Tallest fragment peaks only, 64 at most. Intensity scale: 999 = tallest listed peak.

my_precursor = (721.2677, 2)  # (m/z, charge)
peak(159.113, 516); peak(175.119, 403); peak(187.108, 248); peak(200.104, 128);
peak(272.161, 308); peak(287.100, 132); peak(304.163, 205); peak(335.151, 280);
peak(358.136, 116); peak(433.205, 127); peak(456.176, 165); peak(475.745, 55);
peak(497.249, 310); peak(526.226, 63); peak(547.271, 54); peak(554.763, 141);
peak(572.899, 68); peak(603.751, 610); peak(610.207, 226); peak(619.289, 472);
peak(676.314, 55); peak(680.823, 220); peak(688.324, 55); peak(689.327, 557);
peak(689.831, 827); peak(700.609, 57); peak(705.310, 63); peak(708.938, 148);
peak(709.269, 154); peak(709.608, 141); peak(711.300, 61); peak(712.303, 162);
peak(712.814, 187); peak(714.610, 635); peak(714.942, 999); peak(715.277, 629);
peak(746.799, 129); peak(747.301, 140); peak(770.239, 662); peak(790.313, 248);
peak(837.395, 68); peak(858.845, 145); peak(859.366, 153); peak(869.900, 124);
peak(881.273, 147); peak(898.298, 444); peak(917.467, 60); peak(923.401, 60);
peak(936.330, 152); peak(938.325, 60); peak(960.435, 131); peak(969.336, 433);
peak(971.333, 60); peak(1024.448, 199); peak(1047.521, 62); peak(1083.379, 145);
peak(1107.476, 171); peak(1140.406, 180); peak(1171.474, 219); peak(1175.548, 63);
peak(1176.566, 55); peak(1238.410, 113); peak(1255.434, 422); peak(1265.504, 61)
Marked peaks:
- 159.113: a2
- 175.119: y1
- 187.108: b2
- 287.100: DGN internal
- 335.151: y2
- 358.136: DGNA internal
- 456.176: b5-NH3
- 526.226: b6-H2O
- 610.207: y4
- 770.239: y5
- 881.273: y6-NH3
- 898.298: y6
- 969.336: y7
- 1083.379: y8
- 1140.406: y9
- 1238.410: y10-NH3
- 1255.434: y10
What it could be:
- SVDGNAQC(cam)C(cam)DC(cam)R (prob. 99%)
Mods: carbamidomethylation on C8, carbamidomethylation on C9 and carbamidomethylation on C11
Formula: C51H84N20O23S3
Mass error: +2.0 ppm
Matched intensity: 32%
Bonds covered: 9 of 11
Protein: Arf-GAP with coiled-coil, ANK repeat and PH domain-containing protein 1 (ACAP1, Q15027)
Residues: 413-424
Species: Homo sapiens
Observed mass: 1440.521 Da
Order taken from the database: S1-V2, C9-D10

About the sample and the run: The sample analysed here came from Homo sapiens. Conditions of this sample: run type: fraction series; strain: Jurkat; material: cell lysate; extract: ubiquitinated peptides (COFRADIC enrichment); method: Q Exactive. The method of fragmentation was HCD.